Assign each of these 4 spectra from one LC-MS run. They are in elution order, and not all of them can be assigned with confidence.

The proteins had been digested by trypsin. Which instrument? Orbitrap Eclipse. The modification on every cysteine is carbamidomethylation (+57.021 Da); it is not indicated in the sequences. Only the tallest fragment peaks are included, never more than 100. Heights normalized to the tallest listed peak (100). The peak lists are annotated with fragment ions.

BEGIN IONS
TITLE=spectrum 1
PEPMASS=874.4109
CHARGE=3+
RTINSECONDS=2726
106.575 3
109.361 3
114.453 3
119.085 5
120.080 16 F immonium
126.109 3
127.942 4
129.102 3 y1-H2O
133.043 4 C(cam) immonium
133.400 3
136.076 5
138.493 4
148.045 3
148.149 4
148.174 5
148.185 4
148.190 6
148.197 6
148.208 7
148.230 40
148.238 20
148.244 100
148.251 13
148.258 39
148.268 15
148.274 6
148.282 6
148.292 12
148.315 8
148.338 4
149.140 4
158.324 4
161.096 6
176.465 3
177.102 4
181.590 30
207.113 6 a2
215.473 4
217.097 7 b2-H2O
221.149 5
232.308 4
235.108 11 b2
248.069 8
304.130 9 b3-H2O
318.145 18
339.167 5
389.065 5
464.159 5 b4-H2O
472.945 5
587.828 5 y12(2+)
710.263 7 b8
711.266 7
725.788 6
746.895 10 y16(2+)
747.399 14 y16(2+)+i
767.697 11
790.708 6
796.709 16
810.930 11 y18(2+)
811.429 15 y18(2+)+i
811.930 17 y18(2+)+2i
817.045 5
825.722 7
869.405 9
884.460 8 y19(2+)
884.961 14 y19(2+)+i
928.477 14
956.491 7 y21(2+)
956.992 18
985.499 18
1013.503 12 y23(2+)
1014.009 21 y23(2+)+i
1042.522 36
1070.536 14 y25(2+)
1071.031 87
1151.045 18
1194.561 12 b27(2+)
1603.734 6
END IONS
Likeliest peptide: FSSCGGGGGSFGAGGGFGSRSLVNLGGSK, good, 90%
Modifications: only the fixed ones
Formula: C110H169N35O38S
Mass error: +0.8 ppm
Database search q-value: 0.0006

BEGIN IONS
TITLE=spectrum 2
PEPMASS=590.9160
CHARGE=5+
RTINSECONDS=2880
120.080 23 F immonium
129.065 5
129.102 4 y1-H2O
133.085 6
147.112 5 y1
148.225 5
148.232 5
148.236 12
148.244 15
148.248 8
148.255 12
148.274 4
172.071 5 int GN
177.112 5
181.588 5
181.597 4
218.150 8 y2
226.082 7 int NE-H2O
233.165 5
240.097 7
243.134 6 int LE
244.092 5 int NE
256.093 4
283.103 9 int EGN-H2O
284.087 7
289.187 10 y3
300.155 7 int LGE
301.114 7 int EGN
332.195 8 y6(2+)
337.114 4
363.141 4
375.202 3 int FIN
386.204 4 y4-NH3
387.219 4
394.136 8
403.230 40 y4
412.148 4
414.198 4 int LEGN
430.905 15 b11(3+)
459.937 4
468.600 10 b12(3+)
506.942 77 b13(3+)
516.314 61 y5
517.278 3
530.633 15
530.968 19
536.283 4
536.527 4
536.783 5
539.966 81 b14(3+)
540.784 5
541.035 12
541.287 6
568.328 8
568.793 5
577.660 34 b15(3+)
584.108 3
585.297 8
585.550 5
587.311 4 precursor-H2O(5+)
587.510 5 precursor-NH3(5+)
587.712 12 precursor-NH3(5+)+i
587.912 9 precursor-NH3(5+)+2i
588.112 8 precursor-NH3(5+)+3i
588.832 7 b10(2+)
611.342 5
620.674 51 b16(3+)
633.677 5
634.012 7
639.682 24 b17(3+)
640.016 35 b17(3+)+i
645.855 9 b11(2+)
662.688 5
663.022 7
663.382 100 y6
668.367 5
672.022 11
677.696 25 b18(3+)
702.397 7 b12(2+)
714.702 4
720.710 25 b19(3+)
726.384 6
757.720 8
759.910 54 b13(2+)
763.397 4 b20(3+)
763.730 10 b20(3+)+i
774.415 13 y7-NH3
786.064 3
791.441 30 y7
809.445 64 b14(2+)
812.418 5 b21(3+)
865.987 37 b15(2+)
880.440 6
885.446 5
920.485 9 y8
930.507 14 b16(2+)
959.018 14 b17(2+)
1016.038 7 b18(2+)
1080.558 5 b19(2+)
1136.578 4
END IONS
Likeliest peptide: SRIQVRLGEHNIDVLEGNEQFINAAK, firm, 99%
Modifications: none
Formula: C127H208N40O41
Mass error: +0.5 ppm
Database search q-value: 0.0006

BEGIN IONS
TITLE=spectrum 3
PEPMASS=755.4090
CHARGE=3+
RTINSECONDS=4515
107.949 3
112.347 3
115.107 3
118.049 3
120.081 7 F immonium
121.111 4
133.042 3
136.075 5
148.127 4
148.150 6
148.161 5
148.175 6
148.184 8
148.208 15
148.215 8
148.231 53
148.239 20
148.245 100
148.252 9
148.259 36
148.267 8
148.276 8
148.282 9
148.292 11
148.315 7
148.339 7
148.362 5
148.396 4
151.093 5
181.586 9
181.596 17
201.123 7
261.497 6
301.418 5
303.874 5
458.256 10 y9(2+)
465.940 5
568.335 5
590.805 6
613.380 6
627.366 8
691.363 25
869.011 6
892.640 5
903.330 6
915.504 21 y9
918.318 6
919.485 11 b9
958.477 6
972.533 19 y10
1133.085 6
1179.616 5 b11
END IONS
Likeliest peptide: LPANPETPVIM(+15.99)IGPGTGIAPFR, tentative, 45%

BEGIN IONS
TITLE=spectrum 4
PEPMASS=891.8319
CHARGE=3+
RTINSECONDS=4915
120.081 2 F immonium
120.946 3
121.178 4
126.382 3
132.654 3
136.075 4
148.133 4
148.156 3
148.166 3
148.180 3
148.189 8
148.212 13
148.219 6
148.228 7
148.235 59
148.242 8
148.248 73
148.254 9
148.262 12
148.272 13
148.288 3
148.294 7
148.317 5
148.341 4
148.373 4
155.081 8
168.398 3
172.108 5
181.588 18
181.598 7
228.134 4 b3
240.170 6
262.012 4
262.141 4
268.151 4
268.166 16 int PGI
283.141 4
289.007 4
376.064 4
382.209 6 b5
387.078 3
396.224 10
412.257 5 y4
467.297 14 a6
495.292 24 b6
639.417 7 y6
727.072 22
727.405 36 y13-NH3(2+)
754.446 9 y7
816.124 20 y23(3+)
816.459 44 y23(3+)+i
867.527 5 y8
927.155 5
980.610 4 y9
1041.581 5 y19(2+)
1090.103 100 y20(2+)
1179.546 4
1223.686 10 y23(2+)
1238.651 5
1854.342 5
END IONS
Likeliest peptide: AGVPGIPPNSTLVFDVELLDVKPAPK, good, 90%
Modifications: none
Formula: C124H201N29O36
Mass error: -1.9 ppm
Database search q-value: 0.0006